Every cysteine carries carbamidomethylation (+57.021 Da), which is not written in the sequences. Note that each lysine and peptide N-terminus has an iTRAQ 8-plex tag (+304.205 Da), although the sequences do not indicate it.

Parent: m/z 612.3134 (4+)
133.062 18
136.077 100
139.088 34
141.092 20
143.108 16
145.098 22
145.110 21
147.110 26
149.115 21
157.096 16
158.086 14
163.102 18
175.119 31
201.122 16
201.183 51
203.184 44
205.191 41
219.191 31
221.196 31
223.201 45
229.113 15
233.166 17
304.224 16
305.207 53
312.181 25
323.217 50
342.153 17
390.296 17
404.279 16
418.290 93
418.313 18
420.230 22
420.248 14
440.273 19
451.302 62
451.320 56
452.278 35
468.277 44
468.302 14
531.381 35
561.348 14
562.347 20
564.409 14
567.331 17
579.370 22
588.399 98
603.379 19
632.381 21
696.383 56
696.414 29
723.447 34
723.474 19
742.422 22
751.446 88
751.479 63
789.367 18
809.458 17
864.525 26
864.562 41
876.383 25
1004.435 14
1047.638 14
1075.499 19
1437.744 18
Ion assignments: [(136.077, "imm(Y)"), (696.383, "b3"), (468.277, "b1"), (175.119, "y1"), (312.181, "y2"), (876.383, "y8"), (1075.499, "y11"), (440.273, "a1"), (789.367, "y7"), (809.458, "b4"), (1004.435, "y10")]
Ranking:
* YVELFLNSTAGASGGAYEHR: 90%
PTMs: only the fixed ones
Intensity explained: 19%
Bond coverage: 9 of 19
Protein match: RRM domain-containing protein (HNRNPH1, A0ABI7ZRR1)
Position in protein: 356-375
Taxon: Felis catus
Observed mass: 2445.224 Da

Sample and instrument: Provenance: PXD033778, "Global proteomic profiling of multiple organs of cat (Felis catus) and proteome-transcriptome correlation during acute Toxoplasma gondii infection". The specimen is from Felis catus. Experimental condition: time: 7 days post-infection. Protease for the digest: trypsin. MS instrument: TripleTOF 5600.